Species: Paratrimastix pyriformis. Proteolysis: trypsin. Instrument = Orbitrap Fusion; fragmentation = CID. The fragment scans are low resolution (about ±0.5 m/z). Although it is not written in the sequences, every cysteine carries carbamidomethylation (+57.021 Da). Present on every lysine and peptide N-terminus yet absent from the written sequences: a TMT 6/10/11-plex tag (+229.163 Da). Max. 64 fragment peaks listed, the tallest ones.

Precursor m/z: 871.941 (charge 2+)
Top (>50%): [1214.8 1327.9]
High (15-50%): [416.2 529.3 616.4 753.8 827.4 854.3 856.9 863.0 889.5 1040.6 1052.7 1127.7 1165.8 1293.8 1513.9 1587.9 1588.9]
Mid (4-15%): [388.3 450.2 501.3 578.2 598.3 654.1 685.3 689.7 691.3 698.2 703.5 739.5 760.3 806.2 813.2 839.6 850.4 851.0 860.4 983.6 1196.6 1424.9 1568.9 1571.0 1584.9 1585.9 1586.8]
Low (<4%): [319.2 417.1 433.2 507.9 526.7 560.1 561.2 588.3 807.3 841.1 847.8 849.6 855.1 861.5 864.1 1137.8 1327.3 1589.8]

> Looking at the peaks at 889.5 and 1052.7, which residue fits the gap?
A difference of 163.2 is observed; it matches tyrosine (Y), residue mass 163.1.

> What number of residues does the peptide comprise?
13 residues.

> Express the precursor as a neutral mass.
1741.867 Da, where the mass equals 2 times (m/z − 1.00728).

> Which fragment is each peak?
319.2 y(3)
450.2 y(4)
578.2 y(5)
854.3 y(7)
983.6 y(8)
1040.6 y(9)
1127.7 y(10)
1214.8 y(11)
1327.9 y(12)
416.2 b(1)
529.3 b(2)
616.4 b(3)
703.5 b(4)
760.3 b(5)
889.5 b(6)
1052.7 b(7)
1165.8 b(8)
1293.8 b(9)
1424.9 b(10)
1568.9 b(12)
433.2 y(4)-NH3
1196.6 y(11)-H2O
685.3 b(4)-H2O
388.3 a(1)
1137.8 a(8)
863.0 p-H2O++
417.1 b(1) 13C
855.1 y(7) 13C

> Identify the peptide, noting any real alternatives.
WLSSGEYIQMSGR, 99%